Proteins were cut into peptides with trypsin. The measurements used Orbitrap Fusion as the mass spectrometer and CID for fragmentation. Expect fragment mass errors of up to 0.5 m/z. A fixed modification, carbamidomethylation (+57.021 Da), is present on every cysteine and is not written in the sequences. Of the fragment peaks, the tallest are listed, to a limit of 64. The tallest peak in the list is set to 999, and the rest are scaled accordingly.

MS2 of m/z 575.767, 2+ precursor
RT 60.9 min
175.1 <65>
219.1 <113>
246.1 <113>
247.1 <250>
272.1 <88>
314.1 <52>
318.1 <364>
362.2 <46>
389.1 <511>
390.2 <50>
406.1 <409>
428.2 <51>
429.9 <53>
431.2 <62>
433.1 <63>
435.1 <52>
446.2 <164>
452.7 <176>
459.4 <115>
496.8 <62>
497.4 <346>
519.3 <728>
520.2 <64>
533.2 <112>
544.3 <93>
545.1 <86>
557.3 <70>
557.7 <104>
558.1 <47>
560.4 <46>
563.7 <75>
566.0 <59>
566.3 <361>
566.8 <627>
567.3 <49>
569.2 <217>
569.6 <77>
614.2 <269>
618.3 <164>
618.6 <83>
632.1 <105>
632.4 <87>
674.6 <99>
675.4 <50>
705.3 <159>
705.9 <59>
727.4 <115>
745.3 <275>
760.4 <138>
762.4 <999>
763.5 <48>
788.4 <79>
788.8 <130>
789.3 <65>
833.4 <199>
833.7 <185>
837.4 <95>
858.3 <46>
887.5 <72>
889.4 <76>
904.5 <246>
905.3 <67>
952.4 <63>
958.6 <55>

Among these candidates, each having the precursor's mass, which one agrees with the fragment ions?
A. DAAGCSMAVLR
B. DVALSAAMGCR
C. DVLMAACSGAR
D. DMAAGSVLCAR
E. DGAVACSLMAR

DMAAGSVLCAR, candidate D.

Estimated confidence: 99%
Explained peaks:
762.4: y7+
519.3: y4+
566.8: p-H2O++
389.1: b4+
406.1: y3+
318.1: b3+
745.3: b8+
614.2: b7-H2O+
247.1: b2+
904.5: y9+
833.4: y8+
452.7: y9++
618.3: y5+
446.2: b5+
705.3: y6+
727.4: b8-H2O+
219.1: a2+
246.1: y2+
533.2: b6+
632.1: b7+
175.1: y1+
520.2: y4+ isotope
428.2: b5-H2O+
390.2: b4+ isotope
763.5: y7+ isotope